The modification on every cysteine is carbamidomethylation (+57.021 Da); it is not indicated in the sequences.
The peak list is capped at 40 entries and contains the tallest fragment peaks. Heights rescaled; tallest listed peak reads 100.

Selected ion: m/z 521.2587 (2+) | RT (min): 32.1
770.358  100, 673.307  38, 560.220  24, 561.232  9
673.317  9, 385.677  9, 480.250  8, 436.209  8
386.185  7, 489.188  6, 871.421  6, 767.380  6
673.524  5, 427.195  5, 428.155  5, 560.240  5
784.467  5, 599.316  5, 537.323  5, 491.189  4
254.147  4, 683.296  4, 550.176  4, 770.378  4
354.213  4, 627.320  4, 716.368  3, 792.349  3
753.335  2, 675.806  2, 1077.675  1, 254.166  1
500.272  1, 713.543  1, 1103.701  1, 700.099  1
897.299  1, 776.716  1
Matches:
* GLTPLAY[+79.9663]AR (prob. 0.99)
PTMs: phosphorylation on Y7
Chemical formula: C44H73N12O15P
Monoisotopic mass: 1040.5056 Da
Precursor mass error: -2.6 ppm
Explained intensity: 67%
Backbone bonds with an ion: 5 of 8
Protein: Arf-GAP with GTPase, ANK repeat and PH domain-containing protein 3 (AGAP3, Q96P47)
Protein positions: 819-827
Measured neutral mass: 1040.503 Da
Annotated peaks:
254.147 → b3-H2O
385.677 → y6^2+
427.195 → y7-H2O^2+
428.155 → internal LAY[+79.9663]
436.209 → y7^2+
489.188 → y3
560.220 → y4
673.307 → y5
753.335 → y6-NH3
770.358 → y6
871.421 → y7

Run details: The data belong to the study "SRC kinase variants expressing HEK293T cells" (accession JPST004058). The material is from Homo sapiens. Sample conditions: strain: HEK293T; material: cell lysate; extract: TiO2 phosphopeptide enrichment. Proteolysis was carried out with trypsin.